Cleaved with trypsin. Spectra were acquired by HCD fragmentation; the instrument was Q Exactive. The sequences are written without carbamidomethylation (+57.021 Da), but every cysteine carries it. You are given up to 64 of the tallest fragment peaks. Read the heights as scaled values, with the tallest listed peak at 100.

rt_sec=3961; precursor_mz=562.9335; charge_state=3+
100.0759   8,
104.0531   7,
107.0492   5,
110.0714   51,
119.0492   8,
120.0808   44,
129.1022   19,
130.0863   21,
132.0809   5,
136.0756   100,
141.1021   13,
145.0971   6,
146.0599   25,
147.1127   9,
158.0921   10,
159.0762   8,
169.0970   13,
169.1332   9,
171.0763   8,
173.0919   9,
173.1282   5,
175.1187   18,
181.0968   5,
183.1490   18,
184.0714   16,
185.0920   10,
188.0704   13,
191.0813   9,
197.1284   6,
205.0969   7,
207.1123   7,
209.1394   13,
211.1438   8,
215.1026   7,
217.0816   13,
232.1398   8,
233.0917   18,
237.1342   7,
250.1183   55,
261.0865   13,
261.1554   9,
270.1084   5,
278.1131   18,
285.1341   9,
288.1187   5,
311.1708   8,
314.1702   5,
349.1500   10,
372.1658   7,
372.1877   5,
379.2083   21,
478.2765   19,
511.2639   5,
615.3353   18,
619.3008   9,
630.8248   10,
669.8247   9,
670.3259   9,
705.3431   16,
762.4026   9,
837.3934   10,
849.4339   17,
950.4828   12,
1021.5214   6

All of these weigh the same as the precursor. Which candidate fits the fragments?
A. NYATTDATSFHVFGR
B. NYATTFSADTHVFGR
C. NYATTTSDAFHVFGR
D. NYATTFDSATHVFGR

A
The counts of b and y ions that match are 15 for A, 10 for B, 11 for C and 10 for D.

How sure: secure
What each peak is:
imm H: 110.0714
imm F: 120.0808
imm Y: 136.0756
int(AT-CO): 145.0971
y1-NH3+: 158.0921
int(AT): 173.0919
y1+: 175.1187
int(FG): 205.0969
int(HV-CO): 209.1394
int(TD): 217.0816
y2+: 232.1398
int(HV): 237.1342
a2+: 250.1183
b2-NH3+: 261.0865
int(TDA-H2O): 270.1084
b2+: 278.1131
int(FH): 285.1341
int(TDA): 288.1187
b3+: 349.1500
int(SFH): 372.1658
y3+: 379.2083
y4+: 478.2765
y9++: 511.2639
y5+: 615.3353
y11++: 619.3008
y12++: 669.8247
y12++ isotope: 670.3259
y13++: 705.3431
y6+: 762.4026
y7+: 849.4339
y8+: 950.4828
y9+: 1021.5214